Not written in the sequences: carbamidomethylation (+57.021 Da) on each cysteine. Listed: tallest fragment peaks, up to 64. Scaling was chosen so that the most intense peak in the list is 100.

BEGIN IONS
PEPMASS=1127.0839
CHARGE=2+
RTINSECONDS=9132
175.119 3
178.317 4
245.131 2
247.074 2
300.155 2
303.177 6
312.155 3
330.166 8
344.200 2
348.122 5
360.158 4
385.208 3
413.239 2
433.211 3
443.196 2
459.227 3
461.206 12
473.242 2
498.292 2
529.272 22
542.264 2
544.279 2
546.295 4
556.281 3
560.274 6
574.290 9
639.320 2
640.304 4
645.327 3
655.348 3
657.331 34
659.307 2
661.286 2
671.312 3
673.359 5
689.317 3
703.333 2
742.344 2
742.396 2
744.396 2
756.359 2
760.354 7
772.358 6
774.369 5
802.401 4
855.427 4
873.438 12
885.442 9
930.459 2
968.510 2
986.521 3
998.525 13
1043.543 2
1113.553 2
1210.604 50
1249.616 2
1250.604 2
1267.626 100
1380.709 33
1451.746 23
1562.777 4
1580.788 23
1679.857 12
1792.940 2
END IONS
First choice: LTDMLVEALGPDILDQPEQR
How sure: 90%
Molecular formula: C97H161N25O34S
Calculated mass: 2252.1358 Da
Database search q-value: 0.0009
Neutral mass: 2252.153 Da
Order not shown by the fragments: L1-D3, P17-E18
Explained peaks:
175.119	y1
245.131	ML internal
247.074	DM internal
300.155	VEA internal
303.177	y2
312.155	b3-H2O
330.166	b3
344.200	MLV internal
348.122	TDM internal
360.158	DML internal
413.239	LVEA internal
433.211	a4
443.196	b4-H2O
459.227	DMLV internal
461.206	b4
473.242	MLVE internal
529.272	y4
546.295	a5
556.281	b5-H2O
574.290	b5
639.320	y5-H2O
640.304	y5-NH3
655.348	b6-H2O
657.331	y5
673.359	b6
772.358	y6
802.401	b7
855.427	b8-H2O
873.438	b8
885.442	y7
968.510	b9-H2O
986.521	b9
998.525	y8
1043.543	b10
1113.553	y9
1210.604	y10
1249.616	y11-H2O
1250.604	y11-NH3
1267.626	y11
1380.709	y12
1451.746	y13
1562.777	y14-H2O
1580.788	y14
1679.857	y15
1792.940	y16

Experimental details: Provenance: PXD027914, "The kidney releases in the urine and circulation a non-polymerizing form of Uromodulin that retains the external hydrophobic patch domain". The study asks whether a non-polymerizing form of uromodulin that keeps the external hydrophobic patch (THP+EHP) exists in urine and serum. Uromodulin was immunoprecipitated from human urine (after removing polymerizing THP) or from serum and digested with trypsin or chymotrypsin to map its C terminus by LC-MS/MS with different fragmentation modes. Recorded for this sample: organism: Homo sapiens; method: Orbitrap Fusion Lumos, trypsin digest, EThcD. For digestion, trypsin was used. The method of fragmentation was HCD.